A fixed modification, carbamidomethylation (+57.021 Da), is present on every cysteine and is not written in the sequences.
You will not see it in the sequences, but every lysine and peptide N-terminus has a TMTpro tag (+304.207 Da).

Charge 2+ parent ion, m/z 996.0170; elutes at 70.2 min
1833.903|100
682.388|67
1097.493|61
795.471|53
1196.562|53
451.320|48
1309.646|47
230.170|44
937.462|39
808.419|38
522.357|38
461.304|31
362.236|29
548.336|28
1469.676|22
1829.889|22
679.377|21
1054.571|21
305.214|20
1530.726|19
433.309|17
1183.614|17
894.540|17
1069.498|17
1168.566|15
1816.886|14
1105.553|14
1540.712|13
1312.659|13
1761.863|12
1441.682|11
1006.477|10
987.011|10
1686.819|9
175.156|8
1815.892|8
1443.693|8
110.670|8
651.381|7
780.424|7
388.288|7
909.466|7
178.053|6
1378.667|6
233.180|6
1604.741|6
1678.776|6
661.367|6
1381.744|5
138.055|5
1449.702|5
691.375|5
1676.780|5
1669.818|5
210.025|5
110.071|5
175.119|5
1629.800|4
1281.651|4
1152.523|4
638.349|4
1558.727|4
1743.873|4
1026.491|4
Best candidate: GVSMEECVLCAK
P(correct): 99%
Modified residues: only the fixed ones; Theoretical neutral mass: 1990.0183 Da; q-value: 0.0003; Protein: Formimidoyltransferase-cyclodeaminase (Ftcd, Q91XD4); Protein positions: 98-109; Neutral mass: 1990.019 Da; Residues whose order the peaks leave open: none
Peak labels: 305.214 = intact tag | 362.236 = b1 | 433.309 = a2 | 451.320 = y1 | 461.304 = b2 | 522.357 = y2 | 548.336 = b3 | 651.381 = a4 | 661.367 = b4-H2O | 679.377 = b4 | 682.388 = y3 | 780.424 = a5 | 795.471 = y4 | 808.419 = b5 | 894.540 = y5 | 909.466 = a6 | 937.462 = b6 | 987.011 = p-H2O²⁺ | 1054.571 = y6 | 1069.498 = a7 | 1097.493 = b7 | 1168.566 = a8 | 1183.614 = y7 | 1196.562 = b8 | 1281.651 = a9 | 1309.646 = b9 | 1312.659 = y8 | 1441.682 = a10 | 1443.693 = y9 | 1469.676 = b10 | 1530.726 = y10 | 1540.712 = b11 | 1629.800 = y11

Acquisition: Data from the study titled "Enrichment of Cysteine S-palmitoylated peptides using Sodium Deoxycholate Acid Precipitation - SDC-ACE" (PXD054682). The study covers Acyrthosiphon pisum and Mus musculus. Sample details: material: tissue membrane protein fraction (pooled TMT mix of six tissues); tmt channels: kidney, heart, brain, liver, brown adipose tissue, white adipose tissue (2 replicates each), tissue mixture; extract: SDC-ACE enriched de-palmitoylated peptides; method: TMTpro labelling, high pH RP fractionation, Orbitrap Exploris 480, HCD; fraction: high pH fraction 05. The enzyme used for digestion was trypsin. The spectra were recorded with HCD fragmentation.